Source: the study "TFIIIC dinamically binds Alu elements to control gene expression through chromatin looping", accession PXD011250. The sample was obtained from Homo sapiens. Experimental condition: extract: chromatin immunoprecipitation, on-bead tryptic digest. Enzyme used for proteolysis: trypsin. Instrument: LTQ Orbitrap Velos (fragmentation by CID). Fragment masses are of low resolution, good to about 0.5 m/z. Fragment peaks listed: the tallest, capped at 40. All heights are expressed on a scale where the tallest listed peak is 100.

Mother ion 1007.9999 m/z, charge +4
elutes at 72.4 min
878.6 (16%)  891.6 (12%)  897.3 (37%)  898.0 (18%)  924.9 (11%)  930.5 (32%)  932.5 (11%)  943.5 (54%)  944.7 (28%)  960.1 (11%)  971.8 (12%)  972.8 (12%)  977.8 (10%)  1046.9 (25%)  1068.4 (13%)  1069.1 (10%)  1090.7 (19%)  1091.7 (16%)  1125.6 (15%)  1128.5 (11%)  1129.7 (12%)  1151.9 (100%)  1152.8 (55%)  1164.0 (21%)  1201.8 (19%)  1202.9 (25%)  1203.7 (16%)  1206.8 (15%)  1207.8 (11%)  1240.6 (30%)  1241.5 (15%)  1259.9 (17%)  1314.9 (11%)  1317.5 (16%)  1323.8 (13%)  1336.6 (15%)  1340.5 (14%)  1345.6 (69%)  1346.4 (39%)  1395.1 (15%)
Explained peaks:
- 943.5: y8
- 1090.7: y9 +F
- 1046.9: y17^2
- 1151.9: y19^2 +PI
- 1259.9: y21^2 +N(+0.98)T
- 1345.6: y23^2 +GN
- 897.3: y23^3
- 1395.1: y24^2 +V
- 930.5: y24^3
- 1068.4: y27^3 +WDL
- 1206.8: y31^3
- 1128.5: b9
- 1340.5: b11 +LV
- 944.7: y8 isotope
- 1091.7: y9 isotope
Top hit: FYTEDGNWDLVGNN(+0.98)TPIFFIRDPILFPSFIHSQK
Confidence in the match: long shot, 20%
Other possibilities: FYTEDGNWDLVGN(+0.98)NTPIFFIRDPILFPSFIHSQK [long shot, 15%]
The doubt is over which residue is modified.